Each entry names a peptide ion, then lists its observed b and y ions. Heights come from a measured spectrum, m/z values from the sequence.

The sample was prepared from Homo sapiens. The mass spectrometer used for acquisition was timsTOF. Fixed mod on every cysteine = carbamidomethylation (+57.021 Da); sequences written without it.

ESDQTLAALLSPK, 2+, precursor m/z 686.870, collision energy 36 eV
-----
244.1656 15 y2
331.1976 55 y3
444.2816 14 y4
460.1674 22 b4
557.3657 52 y5
561.2151 49 b5
628.4028 100 y6
699.4399 57 y7
812.5240 52 y8
913.5717 19 y9
1041.6302 32 y10
1156.6572 40 y11
-----

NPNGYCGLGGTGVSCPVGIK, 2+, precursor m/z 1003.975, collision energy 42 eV
-----
513.3395 60 y5
673.3702 100 y6
706.2614 46 b6
760.4022 34 y7
876.3669 49 b8
933.3883 72 b9
990.4098 54 b10
1017.5397 48 y10
1074.5612 32 y11
1091.4575 29 b11
1131.5826 66 y12
1301.6882 62 y14
1461.7189 30 y15
-----

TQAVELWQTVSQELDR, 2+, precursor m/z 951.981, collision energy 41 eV
-----
230.1135 40 b2
301.1506 57 b3
400.2191 42 b4
403.2299 85 y3
529.2617 67 b5
532.2725 30 y4
642.3457 65 b6
660.3311 21 y5
747.3632 100 y6
828.4250 57 b7
846.4316 26 y7
947.4792 33 y8
956.4836 51 b8
1057.5312 19 b9
1075.5378 42 y9
1156.5997 18 b10
1243.6317 28 b11
1261.6172 56 y10
1374.7012 16 y11
1602.8123 17 y13
-----

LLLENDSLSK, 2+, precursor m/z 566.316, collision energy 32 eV
-----
663.3308 100 y6
792.3734 94 y7
898.4880 72 b8
905.4575 61 y8
1018.5415 78 y9
-----

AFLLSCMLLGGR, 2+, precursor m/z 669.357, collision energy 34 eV
-----
219.1128 9 b2
289.1619 20 y3
332.1969 17 b3
402.2459 5 y4
445.2809 11 b4
515.3300 12 y5
532.3130 8 b5
646.3705 11 y6
806.4011 14 y7
823.3841 10 b7
893.4332 100 y8
936.4681 8 b8
1006.5172 26 y9
1119.6013 12 y10
-----

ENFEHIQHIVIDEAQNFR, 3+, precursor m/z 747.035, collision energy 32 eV
-----
496.7434 54 y8 2+
518.2358 82 b8 2+
574.7778 89 b9 2+
624.3120 60 b10 2+
635.3260 62 y5
680.8541 100 b11 2+
764.3686 29 y6
770.3468 42 b6
838.4073 55 b14 2+
879.3955 32 y7
898.4053 38 b7
992.4796 58 y8
998.5054 56 y16 2+
1032.9923 98 b17 2+
1035.4642 45 b8
1091.5480 78 y9
1204.6321 41 y10
1247.6167 31 b10
-----